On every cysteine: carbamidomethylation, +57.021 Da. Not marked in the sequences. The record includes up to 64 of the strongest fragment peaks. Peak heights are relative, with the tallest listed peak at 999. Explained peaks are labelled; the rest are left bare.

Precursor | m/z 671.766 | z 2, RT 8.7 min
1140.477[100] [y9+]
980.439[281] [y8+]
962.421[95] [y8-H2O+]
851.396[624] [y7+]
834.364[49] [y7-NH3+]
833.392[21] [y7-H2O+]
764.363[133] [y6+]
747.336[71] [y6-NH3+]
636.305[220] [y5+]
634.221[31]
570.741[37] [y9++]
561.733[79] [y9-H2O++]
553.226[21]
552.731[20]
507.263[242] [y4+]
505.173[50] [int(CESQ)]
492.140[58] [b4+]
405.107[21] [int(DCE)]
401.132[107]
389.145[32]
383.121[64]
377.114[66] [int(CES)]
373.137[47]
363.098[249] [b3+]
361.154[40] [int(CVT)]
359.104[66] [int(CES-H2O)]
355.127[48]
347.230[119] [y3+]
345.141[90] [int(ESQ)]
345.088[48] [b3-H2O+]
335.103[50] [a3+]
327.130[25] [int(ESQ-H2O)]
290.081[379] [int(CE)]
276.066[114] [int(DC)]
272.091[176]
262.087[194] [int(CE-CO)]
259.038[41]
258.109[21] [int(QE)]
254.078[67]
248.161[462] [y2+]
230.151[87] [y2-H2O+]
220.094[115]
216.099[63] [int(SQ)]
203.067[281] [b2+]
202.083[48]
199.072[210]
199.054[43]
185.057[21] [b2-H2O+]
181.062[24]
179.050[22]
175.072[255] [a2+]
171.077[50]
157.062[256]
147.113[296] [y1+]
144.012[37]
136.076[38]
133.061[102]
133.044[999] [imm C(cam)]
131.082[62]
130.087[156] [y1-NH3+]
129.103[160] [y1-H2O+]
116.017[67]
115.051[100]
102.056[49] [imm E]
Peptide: SDCESQECVTK
Estimated probability: 99%
Other contenders: none in contention
Formula: C50H83N15O24S2
Calculated mass: 1341.5177 Da
Explained intensity: 78%
From protein: LanC-like protein 2 (LANCL2, Q9NS86)
Neutral mass: 1341.517 Da
Order not fixed by the main ion series: S1-D2

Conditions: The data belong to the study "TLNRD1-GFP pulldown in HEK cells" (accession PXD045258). Origin (species): Homo sapiens. The sample: strain: HEK293T; material: cell lysate; genotype: transient expression of GFP-TLNRD1; treatment: GFP-TLNRD1 bait; medium: DMEM with 10% fetal bovine serum; extract: GFP-Trap pulldown. Digestion: trypsin. Mass spectrometer: Orbitrap Fusion Lumos. Fragmentation method: HCD.